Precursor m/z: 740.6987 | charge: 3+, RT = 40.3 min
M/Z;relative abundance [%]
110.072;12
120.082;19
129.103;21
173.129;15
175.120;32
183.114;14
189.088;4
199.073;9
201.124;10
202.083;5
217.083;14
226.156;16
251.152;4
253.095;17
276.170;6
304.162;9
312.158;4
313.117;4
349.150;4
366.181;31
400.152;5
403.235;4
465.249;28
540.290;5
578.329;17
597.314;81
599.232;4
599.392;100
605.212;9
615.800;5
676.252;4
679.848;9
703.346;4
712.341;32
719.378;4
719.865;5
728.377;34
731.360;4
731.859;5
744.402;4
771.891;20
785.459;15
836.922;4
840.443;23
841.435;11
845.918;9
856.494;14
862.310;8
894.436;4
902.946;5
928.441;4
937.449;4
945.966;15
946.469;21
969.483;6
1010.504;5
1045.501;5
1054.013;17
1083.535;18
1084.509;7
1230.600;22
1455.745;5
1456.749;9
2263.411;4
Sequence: ISESNFSPKFNEKDGHVER
Confidence: 99%
Also possible: none found
Modified residues: none; Molecular formula: C96H146N28O33; Explained intensity: 62%; Species: Homo sapiens; Precursor neutral mass: 2219.074 Da
Peaks accounted for: imm H = 110.07; imm F = 120.08; a2 = 173.13; y1 = 175.12; b2-H2O = 183.11; SE-CO internal = 189.09; SE-H2O internal = 199.07; b2 = 201.12; SN internal = 202.08; SE internal = 217.08; PK internal = 226.16; y2 = 304.16; b3-H2O = 312.16; HVE internal = 366.18; y3 = 403.24; y4 = 540.29; y5 = 597.31; y10^2 = 615.80; y11^2 = 679.85; y6 = 712.34; y12-H2O^2 = 719.38; y12-NH3^2 = 719.87; y12^2 = 728.38; y13^2 = 771.89; y14-NH3^2 = 836.92; y7 = 840.44; y16-NH3^2 = 937.45; y16^2 = 945.97; y16^2+i = 946.47; y8 = 969.48; y18-NH3^2 = 1045.50; y18^2 = 1054.01; y9 = 1083.54; y10 = 1230.60; y12 = 1455.75

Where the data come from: This one is from Homo sapiens. How were the ions fragmented? By HCD.